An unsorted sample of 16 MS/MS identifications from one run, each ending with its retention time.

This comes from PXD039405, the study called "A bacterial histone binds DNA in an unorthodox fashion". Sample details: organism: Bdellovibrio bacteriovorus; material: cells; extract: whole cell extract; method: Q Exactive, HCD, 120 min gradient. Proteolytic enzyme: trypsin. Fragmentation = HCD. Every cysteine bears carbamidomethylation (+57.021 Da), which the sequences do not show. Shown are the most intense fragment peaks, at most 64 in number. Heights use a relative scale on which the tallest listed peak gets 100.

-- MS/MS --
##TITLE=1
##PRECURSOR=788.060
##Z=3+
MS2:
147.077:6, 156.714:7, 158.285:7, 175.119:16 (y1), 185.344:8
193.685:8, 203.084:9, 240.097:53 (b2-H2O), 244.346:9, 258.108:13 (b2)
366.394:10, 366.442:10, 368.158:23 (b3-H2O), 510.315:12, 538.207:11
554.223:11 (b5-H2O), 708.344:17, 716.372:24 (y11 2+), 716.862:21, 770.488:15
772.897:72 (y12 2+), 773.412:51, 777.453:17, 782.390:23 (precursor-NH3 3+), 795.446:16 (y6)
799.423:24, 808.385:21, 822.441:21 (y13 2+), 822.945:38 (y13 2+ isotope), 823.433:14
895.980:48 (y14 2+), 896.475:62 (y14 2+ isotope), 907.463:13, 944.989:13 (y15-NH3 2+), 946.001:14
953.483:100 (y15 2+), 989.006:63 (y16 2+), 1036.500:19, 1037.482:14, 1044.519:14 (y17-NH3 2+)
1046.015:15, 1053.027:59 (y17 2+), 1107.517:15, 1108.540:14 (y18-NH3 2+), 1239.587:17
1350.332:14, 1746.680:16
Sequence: EQQADFVLHNNRDEQHLLR
Certainty: 0.99
Retention time: 67.9 min

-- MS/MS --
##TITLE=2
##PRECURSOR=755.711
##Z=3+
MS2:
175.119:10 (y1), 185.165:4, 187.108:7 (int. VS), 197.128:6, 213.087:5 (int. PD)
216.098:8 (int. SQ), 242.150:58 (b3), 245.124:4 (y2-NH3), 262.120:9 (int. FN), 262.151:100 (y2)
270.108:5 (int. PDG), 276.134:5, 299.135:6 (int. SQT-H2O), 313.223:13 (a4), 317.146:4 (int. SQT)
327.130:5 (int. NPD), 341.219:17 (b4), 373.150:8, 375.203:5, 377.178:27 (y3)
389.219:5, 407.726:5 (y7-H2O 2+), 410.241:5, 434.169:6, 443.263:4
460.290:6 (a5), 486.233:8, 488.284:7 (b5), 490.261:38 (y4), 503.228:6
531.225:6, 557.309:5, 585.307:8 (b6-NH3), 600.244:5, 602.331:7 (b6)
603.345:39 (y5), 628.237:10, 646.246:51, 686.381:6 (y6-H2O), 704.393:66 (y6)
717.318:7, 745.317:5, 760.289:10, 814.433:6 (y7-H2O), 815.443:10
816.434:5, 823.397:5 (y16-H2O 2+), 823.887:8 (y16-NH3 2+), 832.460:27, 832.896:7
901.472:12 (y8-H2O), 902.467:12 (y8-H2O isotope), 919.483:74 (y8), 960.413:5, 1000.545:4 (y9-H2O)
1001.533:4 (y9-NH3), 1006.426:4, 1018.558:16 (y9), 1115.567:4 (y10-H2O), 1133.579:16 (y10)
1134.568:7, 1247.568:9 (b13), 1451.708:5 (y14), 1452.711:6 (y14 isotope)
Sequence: GALVFNPDGGGFDVSQTLLDSR
Certainty: 0.99
Retention time: 132.1 min

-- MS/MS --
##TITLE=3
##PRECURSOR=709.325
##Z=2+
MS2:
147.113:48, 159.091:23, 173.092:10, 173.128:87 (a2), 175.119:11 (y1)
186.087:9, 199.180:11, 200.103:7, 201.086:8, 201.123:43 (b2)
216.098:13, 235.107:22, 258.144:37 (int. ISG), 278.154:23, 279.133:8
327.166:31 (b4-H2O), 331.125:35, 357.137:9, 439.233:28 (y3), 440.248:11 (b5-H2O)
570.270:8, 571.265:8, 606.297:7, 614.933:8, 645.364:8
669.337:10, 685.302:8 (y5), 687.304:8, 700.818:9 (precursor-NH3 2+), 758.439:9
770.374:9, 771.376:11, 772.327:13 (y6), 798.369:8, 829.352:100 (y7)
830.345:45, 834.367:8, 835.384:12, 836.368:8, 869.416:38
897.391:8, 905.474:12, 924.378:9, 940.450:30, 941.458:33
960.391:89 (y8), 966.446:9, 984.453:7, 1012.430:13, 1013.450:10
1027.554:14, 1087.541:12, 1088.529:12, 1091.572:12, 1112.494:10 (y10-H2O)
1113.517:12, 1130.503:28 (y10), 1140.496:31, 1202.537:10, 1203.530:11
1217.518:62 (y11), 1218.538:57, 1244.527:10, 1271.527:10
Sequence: SISGLMGSMDYTR
Certainty: 0.99
Retention time: 106.8 min

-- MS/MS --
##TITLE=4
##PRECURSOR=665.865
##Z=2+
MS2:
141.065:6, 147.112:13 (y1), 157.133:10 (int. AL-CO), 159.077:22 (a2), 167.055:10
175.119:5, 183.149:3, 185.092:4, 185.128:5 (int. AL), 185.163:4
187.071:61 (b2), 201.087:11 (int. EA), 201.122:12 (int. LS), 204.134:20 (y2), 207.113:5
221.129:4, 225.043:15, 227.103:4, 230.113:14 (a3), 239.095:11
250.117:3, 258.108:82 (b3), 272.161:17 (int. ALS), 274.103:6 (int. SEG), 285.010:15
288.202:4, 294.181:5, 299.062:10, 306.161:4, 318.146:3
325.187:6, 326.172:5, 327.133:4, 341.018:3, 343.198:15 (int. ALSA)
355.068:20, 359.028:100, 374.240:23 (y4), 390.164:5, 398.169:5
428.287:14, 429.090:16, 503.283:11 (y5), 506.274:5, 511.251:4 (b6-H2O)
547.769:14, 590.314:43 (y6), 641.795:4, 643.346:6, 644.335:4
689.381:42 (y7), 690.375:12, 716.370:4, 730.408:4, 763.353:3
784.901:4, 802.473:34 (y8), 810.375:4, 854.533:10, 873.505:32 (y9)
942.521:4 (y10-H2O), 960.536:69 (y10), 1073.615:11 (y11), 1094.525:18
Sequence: GEALSALVSEGLGK
Certainty: 0.99
Retention time: 115.1 min

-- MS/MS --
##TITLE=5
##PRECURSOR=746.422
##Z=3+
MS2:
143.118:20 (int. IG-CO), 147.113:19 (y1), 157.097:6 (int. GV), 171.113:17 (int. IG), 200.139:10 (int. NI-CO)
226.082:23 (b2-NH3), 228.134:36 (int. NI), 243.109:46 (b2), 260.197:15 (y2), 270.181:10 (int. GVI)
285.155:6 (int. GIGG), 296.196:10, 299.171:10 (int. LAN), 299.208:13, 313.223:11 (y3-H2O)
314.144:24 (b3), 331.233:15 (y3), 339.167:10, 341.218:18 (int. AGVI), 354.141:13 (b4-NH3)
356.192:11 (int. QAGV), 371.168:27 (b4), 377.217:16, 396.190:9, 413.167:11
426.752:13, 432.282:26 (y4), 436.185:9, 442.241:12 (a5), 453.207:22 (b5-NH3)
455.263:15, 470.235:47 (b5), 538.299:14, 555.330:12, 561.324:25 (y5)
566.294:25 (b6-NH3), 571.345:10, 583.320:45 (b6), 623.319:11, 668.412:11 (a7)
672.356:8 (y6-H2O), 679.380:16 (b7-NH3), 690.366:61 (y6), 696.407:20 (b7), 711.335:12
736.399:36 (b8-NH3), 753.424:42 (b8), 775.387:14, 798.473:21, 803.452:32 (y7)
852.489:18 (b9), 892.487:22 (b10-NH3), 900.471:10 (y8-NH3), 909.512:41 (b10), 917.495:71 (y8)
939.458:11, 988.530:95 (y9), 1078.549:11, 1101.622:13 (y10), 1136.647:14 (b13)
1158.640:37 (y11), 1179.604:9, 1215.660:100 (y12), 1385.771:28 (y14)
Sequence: NQAGVIIGVGIGGLANIEETAIK
Certainty: 0.99
Retention time: 132.5 min

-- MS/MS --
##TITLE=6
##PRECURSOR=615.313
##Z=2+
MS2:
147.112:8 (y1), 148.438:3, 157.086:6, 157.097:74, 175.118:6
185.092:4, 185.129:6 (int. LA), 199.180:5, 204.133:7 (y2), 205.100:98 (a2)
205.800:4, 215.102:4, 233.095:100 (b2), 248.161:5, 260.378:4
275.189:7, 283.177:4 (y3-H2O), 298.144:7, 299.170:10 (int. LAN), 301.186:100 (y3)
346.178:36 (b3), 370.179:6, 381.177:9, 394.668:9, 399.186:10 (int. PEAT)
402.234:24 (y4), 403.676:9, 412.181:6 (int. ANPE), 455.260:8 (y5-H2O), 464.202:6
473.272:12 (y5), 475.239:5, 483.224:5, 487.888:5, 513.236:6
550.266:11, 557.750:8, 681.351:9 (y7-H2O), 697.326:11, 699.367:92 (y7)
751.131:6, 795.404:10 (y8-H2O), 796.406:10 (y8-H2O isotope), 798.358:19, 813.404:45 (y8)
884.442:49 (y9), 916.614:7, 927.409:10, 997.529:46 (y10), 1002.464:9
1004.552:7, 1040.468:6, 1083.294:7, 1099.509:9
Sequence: TMLANPEATPGK
Certainty: 0.99
Retention time: 60.9 min

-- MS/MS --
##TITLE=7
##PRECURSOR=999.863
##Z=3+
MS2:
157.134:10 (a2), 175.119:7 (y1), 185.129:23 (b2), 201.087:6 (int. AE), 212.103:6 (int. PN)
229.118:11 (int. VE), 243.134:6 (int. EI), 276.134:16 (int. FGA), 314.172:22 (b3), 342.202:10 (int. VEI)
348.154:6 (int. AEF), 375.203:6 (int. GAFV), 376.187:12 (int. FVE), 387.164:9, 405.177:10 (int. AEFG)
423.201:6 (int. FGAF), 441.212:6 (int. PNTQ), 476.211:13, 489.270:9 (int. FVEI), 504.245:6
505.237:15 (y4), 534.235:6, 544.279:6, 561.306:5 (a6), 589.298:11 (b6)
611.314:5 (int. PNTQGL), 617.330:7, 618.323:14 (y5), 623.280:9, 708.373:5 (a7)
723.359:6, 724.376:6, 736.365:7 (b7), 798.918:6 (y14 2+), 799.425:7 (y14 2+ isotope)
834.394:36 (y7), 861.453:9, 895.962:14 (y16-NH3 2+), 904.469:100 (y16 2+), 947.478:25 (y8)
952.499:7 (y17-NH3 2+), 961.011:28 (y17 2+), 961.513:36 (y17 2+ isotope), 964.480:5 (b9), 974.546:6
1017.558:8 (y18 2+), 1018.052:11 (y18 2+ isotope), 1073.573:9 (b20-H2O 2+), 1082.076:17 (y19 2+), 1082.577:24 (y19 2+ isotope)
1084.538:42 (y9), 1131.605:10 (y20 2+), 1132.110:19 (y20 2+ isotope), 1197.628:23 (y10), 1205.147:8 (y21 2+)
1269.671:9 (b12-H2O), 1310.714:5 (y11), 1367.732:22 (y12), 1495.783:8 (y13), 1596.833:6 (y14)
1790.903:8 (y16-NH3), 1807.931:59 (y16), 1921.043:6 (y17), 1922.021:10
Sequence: IAEFGAFVEILPNTQGLLHISEISNER
Certainty: 0.99
Retention time: 135.1 min

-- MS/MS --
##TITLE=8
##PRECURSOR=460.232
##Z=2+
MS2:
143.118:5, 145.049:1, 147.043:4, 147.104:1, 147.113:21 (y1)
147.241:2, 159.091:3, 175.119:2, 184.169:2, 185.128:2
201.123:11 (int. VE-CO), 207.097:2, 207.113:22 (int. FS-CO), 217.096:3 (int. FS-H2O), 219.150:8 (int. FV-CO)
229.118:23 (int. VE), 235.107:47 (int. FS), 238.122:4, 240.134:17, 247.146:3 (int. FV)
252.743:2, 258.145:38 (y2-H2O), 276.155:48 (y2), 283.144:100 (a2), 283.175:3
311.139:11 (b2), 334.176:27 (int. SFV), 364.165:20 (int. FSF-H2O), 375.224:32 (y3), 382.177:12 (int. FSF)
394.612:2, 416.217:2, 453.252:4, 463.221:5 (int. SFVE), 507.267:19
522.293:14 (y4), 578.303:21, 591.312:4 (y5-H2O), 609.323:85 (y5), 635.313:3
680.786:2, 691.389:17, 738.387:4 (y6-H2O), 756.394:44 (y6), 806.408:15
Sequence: YFSFVEK
Certainty: 0.99
Retention time: 87.5 min

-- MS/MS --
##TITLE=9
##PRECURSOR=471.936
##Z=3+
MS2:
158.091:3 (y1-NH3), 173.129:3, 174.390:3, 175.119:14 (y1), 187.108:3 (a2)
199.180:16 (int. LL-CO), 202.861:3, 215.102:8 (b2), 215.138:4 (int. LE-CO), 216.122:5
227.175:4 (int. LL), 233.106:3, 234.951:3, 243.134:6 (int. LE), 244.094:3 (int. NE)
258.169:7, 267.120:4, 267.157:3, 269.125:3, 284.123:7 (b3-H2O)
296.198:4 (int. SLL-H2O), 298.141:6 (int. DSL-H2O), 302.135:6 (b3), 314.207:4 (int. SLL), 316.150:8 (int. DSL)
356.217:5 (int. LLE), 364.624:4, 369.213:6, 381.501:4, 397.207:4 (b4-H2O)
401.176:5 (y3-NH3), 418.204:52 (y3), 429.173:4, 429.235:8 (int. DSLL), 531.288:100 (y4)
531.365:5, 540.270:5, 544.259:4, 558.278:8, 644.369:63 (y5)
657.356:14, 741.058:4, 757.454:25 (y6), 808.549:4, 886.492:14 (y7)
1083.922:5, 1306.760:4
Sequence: VDSLLEILLNER
Certainty: 0.99
Retention time: 139.1 min

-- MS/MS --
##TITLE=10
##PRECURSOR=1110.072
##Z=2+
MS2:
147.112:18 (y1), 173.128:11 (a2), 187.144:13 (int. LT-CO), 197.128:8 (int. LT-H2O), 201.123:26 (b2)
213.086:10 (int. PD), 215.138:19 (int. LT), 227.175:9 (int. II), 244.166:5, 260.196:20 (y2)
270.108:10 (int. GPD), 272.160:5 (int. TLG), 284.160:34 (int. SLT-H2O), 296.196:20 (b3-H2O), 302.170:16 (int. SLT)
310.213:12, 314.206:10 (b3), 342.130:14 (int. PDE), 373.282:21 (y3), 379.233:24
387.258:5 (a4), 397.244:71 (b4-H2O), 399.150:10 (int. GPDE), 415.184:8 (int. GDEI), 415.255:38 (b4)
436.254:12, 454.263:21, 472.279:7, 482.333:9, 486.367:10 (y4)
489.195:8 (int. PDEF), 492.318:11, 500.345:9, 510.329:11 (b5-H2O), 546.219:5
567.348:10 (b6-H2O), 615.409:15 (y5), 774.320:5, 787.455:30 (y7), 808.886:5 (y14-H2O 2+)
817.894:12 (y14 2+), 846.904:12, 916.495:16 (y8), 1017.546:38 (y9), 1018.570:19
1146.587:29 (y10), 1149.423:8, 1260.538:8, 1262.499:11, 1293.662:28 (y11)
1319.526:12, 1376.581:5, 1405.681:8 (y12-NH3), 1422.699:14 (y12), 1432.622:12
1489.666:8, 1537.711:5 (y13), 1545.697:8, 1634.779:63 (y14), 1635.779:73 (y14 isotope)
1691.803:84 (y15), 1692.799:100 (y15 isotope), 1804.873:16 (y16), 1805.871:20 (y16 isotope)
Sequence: LSLTLGPDEFETEGDEIIIK
Certainty: 0.99
Retention time: 132.6 min

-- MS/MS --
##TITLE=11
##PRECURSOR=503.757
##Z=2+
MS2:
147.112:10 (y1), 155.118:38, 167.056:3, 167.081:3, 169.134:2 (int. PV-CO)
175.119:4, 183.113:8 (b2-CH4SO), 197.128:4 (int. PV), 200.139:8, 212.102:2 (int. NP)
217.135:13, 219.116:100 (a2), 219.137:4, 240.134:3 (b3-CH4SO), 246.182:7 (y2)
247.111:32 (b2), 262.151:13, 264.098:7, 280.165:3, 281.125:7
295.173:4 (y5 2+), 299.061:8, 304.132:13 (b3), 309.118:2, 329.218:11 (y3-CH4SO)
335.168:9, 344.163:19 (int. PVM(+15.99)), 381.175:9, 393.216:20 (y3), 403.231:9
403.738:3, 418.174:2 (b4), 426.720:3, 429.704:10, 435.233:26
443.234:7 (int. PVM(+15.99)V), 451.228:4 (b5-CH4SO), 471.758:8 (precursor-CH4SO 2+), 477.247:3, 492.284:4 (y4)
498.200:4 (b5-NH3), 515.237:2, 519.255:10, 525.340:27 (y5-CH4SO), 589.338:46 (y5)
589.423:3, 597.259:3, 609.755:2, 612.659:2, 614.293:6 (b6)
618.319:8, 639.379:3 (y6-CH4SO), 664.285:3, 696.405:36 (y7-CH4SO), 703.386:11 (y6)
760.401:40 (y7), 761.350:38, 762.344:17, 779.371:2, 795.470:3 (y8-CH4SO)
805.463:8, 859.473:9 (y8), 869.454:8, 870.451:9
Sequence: M(+15.99)VGNPVM(+15.99)VK
Certainty: 0.99
Retention time: 50.6 min

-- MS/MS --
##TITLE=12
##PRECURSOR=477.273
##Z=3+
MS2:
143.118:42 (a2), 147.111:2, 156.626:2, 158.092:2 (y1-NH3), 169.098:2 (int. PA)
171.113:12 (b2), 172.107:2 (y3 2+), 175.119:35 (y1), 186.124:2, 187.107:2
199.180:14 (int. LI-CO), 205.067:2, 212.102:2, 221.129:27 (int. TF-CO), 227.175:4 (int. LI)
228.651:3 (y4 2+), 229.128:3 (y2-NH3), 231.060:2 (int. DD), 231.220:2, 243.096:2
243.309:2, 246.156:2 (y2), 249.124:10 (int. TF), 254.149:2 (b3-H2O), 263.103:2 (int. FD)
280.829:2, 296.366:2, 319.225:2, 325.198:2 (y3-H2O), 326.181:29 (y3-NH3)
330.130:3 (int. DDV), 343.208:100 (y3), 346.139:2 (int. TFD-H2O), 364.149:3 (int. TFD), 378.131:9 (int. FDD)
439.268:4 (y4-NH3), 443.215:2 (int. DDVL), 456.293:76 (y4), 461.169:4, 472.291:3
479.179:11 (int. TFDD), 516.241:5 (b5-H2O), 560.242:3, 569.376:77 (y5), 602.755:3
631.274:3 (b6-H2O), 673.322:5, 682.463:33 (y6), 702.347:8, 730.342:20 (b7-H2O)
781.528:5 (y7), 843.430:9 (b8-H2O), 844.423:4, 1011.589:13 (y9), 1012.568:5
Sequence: GLTFDDVLIIPAR
Certainty: 0.99
Retention time: 131.2 min

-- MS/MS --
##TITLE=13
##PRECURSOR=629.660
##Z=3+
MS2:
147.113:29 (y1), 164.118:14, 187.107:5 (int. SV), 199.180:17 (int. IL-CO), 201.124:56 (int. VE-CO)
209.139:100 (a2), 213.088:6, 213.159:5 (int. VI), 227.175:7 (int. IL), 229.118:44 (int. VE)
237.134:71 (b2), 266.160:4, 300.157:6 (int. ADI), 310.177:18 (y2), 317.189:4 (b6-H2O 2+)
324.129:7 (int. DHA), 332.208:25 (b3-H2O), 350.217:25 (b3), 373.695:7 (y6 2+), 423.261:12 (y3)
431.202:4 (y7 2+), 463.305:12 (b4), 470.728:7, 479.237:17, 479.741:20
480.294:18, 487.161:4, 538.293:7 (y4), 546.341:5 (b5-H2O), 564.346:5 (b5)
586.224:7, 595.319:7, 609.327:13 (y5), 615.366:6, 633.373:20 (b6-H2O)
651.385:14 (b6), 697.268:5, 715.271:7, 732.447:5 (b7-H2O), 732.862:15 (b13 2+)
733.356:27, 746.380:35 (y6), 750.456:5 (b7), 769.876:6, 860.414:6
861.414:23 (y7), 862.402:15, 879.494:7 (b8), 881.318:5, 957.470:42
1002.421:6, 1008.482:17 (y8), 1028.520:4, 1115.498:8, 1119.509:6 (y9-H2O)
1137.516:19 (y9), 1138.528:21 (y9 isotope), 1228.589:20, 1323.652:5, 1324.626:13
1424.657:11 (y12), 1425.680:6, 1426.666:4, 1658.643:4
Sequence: HVILTSVEFDHADIYK
Certainty: 0.99
Retention time: 89.7 min

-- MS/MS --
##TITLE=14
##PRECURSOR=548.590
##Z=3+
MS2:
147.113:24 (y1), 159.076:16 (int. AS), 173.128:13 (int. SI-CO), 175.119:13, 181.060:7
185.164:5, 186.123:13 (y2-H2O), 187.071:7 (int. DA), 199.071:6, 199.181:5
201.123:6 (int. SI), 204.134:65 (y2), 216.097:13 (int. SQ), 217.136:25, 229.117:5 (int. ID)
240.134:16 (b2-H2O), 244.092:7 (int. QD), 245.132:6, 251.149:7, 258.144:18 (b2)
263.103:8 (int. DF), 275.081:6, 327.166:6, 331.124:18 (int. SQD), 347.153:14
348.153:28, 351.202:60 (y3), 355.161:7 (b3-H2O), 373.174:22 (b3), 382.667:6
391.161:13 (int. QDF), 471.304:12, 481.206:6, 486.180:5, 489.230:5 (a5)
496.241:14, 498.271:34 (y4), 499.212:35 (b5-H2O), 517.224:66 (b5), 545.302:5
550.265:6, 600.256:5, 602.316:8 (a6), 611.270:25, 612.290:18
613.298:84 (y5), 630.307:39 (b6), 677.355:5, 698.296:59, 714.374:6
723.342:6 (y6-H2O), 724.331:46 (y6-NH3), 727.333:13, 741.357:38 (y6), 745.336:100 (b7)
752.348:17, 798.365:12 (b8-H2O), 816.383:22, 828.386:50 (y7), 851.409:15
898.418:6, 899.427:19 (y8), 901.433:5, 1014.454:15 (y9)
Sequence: KEDGSIDASQDFFGK
Certainty: 0.99
Retention time: 83.6 min

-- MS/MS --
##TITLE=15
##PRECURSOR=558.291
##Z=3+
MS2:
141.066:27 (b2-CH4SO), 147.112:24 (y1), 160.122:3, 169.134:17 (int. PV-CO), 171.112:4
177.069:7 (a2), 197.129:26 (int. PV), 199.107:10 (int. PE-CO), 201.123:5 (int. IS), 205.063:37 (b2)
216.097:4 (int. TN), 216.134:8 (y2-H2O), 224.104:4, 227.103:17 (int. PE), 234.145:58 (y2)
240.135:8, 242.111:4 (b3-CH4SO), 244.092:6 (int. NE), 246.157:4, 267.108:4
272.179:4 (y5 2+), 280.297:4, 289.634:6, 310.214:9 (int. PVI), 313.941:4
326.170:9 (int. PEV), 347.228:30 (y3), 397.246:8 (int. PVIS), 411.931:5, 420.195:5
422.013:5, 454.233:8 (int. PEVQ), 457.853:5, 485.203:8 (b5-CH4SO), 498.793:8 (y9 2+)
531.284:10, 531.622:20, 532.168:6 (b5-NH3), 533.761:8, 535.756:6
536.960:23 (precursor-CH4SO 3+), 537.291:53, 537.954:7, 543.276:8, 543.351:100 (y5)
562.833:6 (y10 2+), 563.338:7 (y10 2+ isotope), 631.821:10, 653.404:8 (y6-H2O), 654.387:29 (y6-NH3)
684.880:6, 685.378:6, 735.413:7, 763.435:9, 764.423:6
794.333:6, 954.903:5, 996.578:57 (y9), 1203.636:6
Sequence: M(+15.99)GTNEKPEVQPVISK
Certainty: 0.99
Retention time: 50.7 min

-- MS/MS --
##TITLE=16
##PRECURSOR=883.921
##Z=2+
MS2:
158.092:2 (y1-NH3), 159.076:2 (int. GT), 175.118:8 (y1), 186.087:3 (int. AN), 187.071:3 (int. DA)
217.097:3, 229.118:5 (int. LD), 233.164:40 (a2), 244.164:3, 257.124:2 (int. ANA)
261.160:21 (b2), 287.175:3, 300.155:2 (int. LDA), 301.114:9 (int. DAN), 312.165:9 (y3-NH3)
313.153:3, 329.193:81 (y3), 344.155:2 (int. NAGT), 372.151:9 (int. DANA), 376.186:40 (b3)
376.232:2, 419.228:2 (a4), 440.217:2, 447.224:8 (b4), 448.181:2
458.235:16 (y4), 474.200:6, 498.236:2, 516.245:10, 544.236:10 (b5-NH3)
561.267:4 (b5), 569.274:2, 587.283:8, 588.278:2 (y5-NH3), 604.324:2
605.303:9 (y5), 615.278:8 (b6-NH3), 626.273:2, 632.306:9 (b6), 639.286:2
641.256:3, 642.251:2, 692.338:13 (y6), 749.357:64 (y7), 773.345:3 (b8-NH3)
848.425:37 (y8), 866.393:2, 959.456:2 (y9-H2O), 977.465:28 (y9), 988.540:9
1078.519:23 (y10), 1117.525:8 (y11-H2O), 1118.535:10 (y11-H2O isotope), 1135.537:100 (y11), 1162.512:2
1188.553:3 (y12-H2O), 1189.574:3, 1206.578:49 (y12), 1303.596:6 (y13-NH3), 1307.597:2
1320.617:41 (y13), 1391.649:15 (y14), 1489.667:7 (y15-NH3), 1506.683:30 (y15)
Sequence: FLDANAGTEVGSFEPGR
Certainty: 0.99
Retention time: 107.6 min